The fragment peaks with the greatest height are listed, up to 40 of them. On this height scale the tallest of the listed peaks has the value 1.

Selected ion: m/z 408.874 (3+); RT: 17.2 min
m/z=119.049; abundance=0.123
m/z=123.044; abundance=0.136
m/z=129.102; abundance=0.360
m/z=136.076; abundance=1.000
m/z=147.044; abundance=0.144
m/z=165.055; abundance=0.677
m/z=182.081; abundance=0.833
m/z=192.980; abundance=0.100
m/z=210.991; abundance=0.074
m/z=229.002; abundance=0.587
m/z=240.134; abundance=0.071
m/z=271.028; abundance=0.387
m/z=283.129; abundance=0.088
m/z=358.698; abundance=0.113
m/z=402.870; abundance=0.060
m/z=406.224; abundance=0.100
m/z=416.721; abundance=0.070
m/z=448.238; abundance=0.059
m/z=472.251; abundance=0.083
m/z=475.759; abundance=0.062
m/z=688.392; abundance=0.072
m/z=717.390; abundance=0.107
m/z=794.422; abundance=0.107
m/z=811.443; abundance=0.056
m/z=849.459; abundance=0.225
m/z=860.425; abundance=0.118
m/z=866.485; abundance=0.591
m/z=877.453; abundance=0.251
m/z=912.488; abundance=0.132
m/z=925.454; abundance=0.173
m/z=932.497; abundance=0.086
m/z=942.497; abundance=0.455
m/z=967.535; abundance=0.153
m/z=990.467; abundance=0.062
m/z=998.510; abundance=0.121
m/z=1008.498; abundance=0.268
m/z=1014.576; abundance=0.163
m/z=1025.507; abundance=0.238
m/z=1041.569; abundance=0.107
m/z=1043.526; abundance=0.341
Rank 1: (-17.03)-QKKKNSNMTY (probable, 90%)
Modified residues: cyclisation to pyroglutamate on the N-terminus
Formula: C52H85N15O17S
Theoretical neutral mass: 1223.5969 Da
Bonds covered: 4 of 9
Species: Homo sapiens
Measured neutral mass: 1223.600 Da
Order not fixed by the main ion series: Q1-K2, K3-N7
Labelled peaks:
y(1) 182.08
y(2) 283.13
b(2) 240.13
b(7) 811.44
b(7)++ 406.22
b(9) 1043.53
b(7)-NH3 794.42
b(8)-NH3 925.45
precursor-H2O+++ 402.87
immonium Y 136.08

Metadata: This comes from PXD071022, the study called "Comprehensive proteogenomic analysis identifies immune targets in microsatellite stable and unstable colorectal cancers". The sample comes from Homo sapiens. Conditions of this sample: material: primary tumor tissue (colon); clinical group: colorectal adenocarcinoma; extract: HLA class I peptides (W6/32 immunoprecipitation). Digestion: none; peptides measured without protease treatment. These spectra were measured on Orbitrap Ascend.